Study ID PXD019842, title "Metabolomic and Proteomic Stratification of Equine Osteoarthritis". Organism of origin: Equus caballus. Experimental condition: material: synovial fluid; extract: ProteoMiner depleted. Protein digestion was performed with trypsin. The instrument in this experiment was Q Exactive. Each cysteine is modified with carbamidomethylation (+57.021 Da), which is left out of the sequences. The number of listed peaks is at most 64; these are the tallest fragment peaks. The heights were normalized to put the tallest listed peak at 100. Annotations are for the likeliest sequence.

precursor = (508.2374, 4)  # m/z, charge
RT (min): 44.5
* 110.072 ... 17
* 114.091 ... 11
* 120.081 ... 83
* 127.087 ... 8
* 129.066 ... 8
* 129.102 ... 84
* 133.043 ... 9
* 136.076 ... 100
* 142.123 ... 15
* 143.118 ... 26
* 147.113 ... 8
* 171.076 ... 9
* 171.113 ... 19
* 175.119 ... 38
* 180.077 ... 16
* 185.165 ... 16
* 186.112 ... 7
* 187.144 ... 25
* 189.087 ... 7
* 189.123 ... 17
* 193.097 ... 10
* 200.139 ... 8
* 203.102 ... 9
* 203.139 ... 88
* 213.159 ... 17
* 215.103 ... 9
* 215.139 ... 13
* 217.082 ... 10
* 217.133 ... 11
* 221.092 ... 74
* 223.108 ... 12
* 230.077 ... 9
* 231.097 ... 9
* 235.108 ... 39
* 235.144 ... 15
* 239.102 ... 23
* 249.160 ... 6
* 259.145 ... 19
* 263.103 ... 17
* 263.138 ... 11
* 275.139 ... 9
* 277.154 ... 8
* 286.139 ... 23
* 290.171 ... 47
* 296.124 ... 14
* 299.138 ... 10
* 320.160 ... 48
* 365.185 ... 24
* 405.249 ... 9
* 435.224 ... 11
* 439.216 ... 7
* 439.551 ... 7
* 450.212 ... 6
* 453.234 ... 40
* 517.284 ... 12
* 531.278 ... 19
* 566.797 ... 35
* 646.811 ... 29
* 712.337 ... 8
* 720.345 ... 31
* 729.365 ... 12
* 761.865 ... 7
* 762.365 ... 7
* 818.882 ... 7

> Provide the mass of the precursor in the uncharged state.
Mass (neutral) 2028.920 Da, computed as (m/z − 1.00728) × 4.

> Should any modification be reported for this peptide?
Yes (oxidation on M5).

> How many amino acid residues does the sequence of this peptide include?
Number of residues: 17.

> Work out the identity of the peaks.
175.119,y(1) +R
517.284,y(4) +EGR
259.145,y(4) 2+
729.365,y(6) +PD
365.185,y(6) 2+
531.278,y(9) 2+ +GFK
566.797,y(10) 2+ +A
646.811,y(11) 2+ +C
720.345,y(12) 2+ +F
215.139,b(2) +IT
186.112,y(3)-NH3 2+
712.337,y(6)-NH3
187.144,a(2)
120.081,immonium F
133.043,immonium C(cam)

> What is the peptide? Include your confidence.
ITDNM(+15.99)FCAGFKPDEGRR (99%)